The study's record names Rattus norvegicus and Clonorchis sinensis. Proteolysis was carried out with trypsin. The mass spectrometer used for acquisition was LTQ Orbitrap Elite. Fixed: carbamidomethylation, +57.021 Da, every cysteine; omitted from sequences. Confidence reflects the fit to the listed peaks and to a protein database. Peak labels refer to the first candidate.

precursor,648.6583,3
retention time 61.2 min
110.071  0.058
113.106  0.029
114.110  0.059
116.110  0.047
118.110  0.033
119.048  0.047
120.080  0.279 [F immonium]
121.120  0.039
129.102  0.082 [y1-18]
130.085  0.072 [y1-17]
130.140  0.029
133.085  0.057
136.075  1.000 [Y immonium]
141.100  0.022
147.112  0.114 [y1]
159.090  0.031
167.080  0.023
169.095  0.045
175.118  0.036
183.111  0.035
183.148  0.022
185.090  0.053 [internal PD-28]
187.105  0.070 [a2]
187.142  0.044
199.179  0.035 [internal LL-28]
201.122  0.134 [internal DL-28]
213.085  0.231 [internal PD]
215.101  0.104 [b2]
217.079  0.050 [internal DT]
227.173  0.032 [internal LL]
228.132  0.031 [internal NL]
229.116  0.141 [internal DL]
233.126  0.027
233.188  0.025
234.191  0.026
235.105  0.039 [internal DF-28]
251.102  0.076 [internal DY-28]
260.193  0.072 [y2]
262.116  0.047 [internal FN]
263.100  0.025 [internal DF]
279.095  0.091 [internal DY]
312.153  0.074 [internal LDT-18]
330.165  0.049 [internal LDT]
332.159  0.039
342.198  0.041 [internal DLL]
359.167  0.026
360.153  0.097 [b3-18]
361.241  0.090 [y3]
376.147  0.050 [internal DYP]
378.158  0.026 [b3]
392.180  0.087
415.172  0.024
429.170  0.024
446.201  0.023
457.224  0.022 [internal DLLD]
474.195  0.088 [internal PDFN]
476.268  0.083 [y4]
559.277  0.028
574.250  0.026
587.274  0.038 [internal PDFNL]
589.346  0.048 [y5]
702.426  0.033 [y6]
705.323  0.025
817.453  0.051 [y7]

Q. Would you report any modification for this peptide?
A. None to report.

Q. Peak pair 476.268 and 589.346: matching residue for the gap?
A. The residue mass of leucine or isoleucine (L/I) is 113.084, which matches the gap of 113.078.

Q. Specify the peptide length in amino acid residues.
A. The peptide has 16 residues.

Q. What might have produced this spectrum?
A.
- VDYPDFNLYDLLDTLK (99%)

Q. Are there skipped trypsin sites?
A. None were missed.